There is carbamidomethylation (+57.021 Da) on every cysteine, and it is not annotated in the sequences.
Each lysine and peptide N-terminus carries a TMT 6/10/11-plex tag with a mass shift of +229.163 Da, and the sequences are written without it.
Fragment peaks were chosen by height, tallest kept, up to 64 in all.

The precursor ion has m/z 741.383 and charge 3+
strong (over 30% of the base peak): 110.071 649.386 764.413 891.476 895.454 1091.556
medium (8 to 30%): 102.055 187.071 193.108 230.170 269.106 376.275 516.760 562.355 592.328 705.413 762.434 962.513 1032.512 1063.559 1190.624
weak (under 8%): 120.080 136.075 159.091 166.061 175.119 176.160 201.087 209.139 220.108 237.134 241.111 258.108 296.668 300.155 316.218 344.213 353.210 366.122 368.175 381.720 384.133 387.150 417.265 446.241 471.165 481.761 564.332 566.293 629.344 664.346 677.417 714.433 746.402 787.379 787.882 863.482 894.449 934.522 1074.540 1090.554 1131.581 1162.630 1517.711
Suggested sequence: NTFLGEAEVHMDSWK (firm)
PTMs: only the fixed ones
Formula: C94[13C]8H154N22[15N]2O29S
Backbone bonds with an ion: 13 of 14
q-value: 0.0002
Organism: Rattus norvegicus
Explained peaks: 376.275 -> y1+ | 562.355 -> y2+ | 649.386 -> y3+ | 764.413 -> y4+ | 895.454 -> y5+ | 1032.512 -> y6+ | 516.760 -> y6++ | 1131.581 -> y7+ | 566.293 -> y7++ | 1517.711 -> y11+ | 344.213 -> b1+ | 592.328 -> b3+ | 705.413 -> b4+ | 762.434 -> b5+ | 891.476 -> b6+ | 962.513 -> b7+ | 1091.556 -> b8+ | 1190.624 -> b9+ | 664.346 -> b10++ | 787.379 -> b12++ | 746.402 -> y4-H2O+ | 316.218 -> a1+ | 417.265 -> a2+ | 564.332 -> a3+ | 677.417 -> a4+ | 863.482 -> a6+ | 934.522 -> a7+ | 1063.559 -> a8+ | 1162.630 -> a9+ | 187.071 -> internal GE | 201.087 -> internal EA | 209.139 -> internal VH-CO | 237.134 -> internal VH | 241.111 -> internal HM-CO | 258.108 -> internal GEA | 269.106 -> internal HM | 300.155 -> internal LGE | 368.175 -> internal VHM | 384.133 -> internal HMD | 387.150 -> internal GEAE | 471.165 -> internal HMDS | 102.055 -> imm(E) | 110.071 -> imm(H) | 120.080 -> imm(F) | 159.091 -> imm(W) | 230.170 -> whole tag | 787.882 -> b12++ M+1

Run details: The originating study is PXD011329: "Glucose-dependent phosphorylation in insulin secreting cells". The sample analysed here came from Rattus norvegicus. Sample conditions: strain: INS-1E; material: cell lysate; medium: Krebs-Ringer bicarbonate HEPES buffer; extract: TiO2 phosphopeptide-enriched; multiplexed conditions: high glucose 16.7 mM and low glucose 2.5 mM at 5, 30 and 60 min. The peptides result from digestion with trypsin. Tandem mass spectra were obtained on LTQ Orbitrap Elite.